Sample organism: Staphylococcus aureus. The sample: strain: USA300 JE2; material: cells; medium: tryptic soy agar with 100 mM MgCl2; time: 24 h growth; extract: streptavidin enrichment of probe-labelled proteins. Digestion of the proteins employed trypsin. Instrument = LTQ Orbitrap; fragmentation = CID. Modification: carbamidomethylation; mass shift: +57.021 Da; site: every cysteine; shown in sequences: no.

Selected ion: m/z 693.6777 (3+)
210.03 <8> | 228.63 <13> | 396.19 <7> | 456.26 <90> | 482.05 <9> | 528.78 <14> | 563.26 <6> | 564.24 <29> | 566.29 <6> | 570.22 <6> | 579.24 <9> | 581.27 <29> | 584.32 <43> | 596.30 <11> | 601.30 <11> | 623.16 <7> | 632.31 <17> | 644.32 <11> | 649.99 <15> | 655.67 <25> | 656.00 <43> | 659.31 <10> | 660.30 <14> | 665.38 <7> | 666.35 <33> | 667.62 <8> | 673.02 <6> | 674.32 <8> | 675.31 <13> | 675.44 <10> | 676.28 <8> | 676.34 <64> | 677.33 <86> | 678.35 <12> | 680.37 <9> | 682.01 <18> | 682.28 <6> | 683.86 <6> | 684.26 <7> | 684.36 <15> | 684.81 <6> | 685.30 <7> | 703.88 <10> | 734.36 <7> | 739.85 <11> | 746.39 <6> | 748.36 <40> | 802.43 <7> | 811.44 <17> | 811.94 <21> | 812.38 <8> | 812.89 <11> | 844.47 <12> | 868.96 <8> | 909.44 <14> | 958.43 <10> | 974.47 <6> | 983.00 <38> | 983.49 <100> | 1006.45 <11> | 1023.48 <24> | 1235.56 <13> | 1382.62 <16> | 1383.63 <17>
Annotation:
- 456.26: y4
- 228.63: y4(2+)
- 584.32: y5
- 844.47: y7
- 528.78: y9(2+)
- 666.35: b5
- 909.44: b7
- 1023.48: b8
- 1235.56: b10
- 1382.62: b11
- 680.37: y6-17
- 974.47: y16-18(2+)
- 1006.45: b8-17
- 601.30: int(PDFIQ)
- 1383.63: b11 M+1
Sequences that fit:
1. LLEFYDQNPDFIQPPSR (90%)
Elemental formula: C96H139N23O29
Error: +0.2 ppm
Share of listed intensity explained: 28%
Protein's organism: Staphylococcus aureus
Stretches of unproven order: L1-Y5, D6-Q7, P9-D10, P14-R17